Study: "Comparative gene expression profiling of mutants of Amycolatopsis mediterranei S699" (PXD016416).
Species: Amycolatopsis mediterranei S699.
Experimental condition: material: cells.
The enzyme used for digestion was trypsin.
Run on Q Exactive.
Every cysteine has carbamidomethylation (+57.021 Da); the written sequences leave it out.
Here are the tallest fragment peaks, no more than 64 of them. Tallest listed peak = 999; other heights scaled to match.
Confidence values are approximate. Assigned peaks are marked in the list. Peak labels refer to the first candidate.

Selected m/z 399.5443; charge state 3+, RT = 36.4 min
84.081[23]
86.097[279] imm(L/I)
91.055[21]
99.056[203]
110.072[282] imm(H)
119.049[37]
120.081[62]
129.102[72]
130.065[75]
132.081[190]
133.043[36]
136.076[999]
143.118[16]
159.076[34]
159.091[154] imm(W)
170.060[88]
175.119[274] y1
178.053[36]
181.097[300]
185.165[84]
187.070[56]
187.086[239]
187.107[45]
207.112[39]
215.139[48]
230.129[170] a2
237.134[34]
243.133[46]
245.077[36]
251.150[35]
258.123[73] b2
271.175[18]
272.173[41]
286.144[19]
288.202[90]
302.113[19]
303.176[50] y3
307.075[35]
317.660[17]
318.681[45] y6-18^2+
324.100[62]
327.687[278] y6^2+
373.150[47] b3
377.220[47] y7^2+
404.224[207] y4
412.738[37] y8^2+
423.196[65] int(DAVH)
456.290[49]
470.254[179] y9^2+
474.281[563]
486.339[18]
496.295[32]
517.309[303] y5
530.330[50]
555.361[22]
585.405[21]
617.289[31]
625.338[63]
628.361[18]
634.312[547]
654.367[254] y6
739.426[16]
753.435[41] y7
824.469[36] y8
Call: AWDAVHLTGAR, secure
Mods: none | Elemental formula: C53H81N17O15 | Calculated monoisotopic mass: 1195.6098 Da | Matched intensity: 38% | Bond coverage: 8 of 10 | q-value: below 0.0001 | Observed mass: 1195.611 Da | Stretches of unproven order: A1-W2, G9-A10